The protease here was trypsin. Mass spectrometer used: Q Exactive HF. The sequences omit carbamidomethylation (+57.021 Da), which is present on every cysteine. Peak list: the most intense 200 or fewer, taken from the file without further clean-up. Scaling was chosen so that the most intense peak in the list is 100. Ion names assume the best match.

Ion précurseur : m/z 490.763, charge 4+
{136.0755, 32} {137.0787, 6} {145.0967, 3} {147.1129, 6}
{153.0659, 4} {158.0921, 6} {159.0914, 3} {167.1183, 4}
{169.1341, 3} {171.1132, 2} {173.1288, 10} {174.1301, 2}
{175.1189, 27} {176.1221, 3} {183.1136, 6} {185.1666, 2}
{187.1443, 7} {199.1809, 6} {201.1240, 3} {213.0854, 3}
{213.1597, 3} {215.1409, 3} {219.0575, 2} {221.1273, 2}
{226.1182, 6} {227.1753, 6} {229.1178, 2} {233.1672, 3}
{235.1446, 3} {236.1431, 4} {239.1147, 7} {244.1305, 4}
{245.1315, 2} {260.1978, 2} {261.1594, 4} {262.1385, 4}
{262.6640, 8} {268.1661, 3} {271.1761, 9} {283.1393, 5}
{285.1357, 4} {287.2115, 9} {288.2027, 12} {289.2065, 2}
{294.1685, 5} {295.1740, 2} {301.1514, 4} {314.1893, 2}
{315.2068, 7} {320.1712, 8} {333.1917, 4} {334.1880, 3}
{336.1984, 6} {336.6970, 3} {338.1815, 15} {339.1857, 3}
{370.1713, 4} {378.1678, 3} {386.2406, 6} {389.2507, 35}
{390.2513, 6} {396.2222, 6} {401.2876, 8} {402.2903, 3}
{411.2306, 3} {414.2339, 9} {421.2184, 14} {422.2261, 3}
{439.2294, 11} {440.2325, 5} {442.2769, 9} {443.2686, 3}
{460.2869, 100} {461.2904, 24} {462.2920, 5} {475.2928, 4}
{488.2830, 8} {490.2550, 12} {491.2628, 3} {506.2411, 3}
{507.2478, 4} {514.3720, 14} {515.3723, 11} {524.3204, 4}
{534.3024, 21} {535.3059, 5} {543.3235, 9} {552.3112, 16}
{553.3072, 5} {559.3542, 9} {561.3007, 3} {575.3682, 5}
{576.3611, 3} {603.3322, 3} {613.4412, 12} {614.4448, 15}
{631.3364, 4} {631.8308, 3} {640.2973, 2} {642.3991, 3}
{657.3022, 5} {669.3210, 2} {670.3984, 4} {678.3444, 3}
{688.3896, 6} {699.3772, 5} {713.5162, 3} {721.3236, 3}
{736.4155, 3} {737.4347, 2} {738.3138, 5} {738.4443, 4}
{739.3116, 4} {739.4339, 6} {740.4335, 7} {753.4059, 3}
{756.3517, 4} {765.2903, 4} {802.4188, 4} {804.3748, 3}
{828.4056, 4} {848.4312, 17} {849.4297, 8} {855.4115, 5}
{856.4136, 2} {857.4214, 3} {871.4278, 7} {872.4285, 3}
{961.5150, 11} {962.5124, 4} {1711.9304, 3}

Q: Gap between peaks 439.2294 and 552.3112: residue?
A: It works out to 113.0818, which fits leucine or isoleucine (L/I) (residue mass 113.0841).

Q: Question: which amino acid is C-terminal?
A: That is arginine (R).

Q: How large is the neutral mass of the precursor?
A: Multiplying (m/z − 1.00728) by 4 gives a neutral mass of 1959.023 Da.

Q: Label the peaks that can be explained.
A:
| m/z | ion |
|---|---|
| 175.12 | y1+ +R |
| 288.20 | y2+ +L |
| 389.25 | y3+ +T |
| 460.29 | y4+ +A |
| 559.35 | y5+ +V |
| 688.39 | y6+ +T[Formyl] |
| 848.43 | y7+ +C |
| 961.52 | y8+ +L |
| 631.34 | y11++ +GDK |
| 421.22 | y11+++ |
| 201.12 | b2+ +SL |
| 338.18 | b3+ +H |
| 439.23 | b4+ +T |
| 552.31 | b5+ +L |
| 699.38 | b6+ +F |
| 871.43 | b8+ +GD |
| 158.09 | y1-NH3+ |
| 271.18 | y2-NH3+ |
| 442.28 | y4-H2O+ |
| 443.27 | y4-NH3+ |
| 670.40 | y6-H2O+ |
| 183.11 | b2-H2O+ |
| 320.17 | b3-H2O+ |
| 534.30 | b5-H2O+ |
| 828.41 | b15-NH3++ |
| 173.13 | a2+ |
| 524.32 | a5+ |
| 171.11 | int(VA) |
| 187.14 | int(TL-CO) |
| 215.14 | int(TL) |
| 229.12 | int(T[Formyl]V) |
| 239.11 | int(HT) |
| 244.13 | int(DK) |
| 261.16 | int(LF) |
| 301.15 | int(GDK) |
| 414.23 | int(GDKL) |
| 174.13 | a2+ M+1 |
| 176.12 | y1+ M+1 |
| 289.21 | y2+ M+1 |
| 339.19 | b3+ M+1 |
| 390.25 | y3+ M+1 |
| 440.23 | b4+ M+1 |
| 461.29 | y4+ M+1 |
| 462.29 | y4+ M+2 |
| 535.31 | b5-H2O+ M+1 |
| 849.43 | y7+ M+1 |
| 872.43 | b8+ M+1 |
| 962.51 | y8+ M+1 |

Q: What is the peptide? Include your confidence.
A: SLHTLFGDKLCT[Formyl]VATLR (strong, 90%)

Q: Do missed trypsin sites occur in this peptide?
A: Yes: after K9 (1 in all).

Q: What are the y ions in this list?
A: y1, y2, y3, y4, y5, y6, y7, y8 and y11.

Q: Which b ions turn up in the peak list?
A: b2, b3, b4, b5, b6 and b8.

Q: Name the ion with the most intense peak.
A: m/z 460.2869 is due to y4+, that is, the last 4 residues (ATLR), charge 1+.